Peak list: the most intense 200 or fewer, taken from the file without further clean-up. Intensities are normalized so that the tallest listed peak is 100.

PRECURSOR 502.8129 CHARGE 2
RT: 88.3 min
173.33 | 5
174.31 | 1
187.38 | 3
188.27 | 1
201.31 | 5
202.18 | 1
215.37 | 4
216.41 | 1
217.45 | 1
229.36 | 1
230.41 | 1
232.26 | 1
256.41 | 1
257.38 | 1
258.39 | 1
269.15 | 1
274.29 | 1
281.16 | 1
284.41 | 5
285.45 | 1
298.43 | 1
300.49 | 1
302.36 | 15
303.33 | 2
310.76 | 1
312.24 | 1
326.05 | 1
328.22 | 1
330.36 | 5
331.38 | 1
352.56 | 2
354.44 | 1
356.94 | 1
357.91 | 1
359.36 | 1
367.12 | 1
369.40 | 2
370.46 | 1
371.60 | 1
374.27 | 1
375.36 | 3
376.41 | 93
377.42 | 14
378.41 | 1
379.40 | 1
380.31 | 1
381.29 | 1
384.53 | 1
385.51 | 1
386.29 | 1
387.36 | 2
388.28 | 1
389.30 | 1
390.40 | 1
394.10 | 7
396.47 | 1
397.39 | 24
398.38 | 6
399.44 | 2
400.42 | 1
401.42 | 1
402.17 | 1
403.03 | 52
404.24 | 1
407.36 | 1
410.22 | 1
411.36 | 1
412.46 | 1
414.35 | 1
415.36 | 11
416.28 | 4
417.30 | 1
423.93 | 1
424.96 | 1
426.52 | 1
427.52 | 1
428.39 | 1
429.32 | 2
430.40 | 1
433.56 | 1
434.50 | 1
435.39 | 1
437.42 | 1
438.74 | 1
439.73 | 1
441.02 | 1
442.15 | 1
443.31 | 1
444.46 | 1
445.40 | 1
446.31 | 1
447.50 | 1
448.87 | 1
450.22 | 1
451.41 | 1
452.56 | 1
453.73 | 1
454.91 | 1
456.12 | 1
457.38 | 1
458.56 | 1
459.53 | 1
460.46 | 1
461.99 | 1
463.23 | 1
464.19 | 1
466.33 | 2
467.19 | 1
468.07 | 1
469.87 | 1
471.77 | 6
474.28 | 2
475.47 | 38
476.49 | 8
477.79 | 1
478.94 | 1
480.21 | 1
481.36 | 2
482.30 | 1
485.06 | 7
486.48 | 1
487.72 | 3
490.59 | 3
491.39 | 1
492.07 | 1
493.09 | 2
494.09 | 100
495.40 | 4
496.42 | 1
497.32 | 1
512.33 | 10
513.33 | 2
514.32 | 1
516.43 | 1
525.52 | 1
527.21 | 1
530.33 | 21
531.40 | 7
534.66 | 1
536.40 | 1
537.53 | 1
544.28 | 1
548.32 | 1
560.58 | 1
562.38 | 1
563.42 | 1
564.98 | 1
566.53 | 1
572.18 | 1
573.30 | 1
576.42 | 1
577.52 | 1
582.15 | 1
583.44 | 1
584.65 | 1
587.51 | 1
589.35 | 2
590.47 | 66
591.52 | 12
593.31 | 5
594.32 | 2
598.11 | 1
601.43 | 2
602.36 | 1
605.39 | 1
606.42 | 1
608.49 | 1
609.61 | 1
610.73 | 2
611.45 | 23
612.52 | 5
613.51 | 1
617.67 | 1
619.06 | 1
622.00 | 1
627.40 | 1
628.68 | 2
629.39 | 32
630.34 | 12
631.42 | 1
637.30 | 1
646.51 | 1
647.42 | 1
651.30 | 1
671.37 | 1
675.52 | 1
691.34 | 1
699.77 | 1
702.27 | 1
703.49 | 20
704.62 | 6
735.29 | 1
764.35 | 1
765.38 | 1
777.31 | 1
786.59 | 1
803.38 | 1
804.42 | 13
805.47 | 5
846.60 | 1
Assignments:
376.41 y1 +K[TMT6plex]
475.47 y2 +V
590.47 y3 +D
703.49 y4 +L
804.42 y5 +T
403.03 y5^2+
201.31 b2 +SL
302.36 b3 +T
415.36 b4 +L
530.33 b5 +D
629.39 b6 +V
397.39 b4-H2O
512.33 b5-H2O
611.45 b6-H2O
173.33 a2
387.36 a4
494.09 parent-H2O^2+
377.42 y1 13C
398.38 b4-H2O 13C
416.28 b4 13C
476.49 y2 13C
513.33 b5-H2O 13C
531.40 b5 13C
591.52 y3 13C
612.52 b6-H2O 13C
630.34 b6 13C
704.62 y4 13C
805.47 y5 13C
Matches:
- SLTLDVK[TMT6plex] | near certain
Formula: C42[13C]4H82N9[15N]O14 | Calculated monoisotopic mass: 1003.6117 Da | Mass error: -0.4 ppm | Share of listed intensity explained: 80% | Bonds covered: 5 of 6 | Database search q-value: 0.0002 | Protein's organism: Mus musculus | Residues whose order the peaks leave open: S1-L2

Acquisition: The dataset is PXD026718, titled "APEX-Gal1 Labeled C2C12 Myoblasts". The sample was obtained from Mus musculus. Experimental condition: strain: C2C12; material: myoblast cells; treatment: APEX-galectin-1 proximity labeling; extract: streptavidin enrichment of biotinylated proteins. The protein sample was treated with trypsin for digestion. Recorded with CID fragmentation (instrument: Orbitrap Fusion). Fragment tolerance: 0.5 m/z.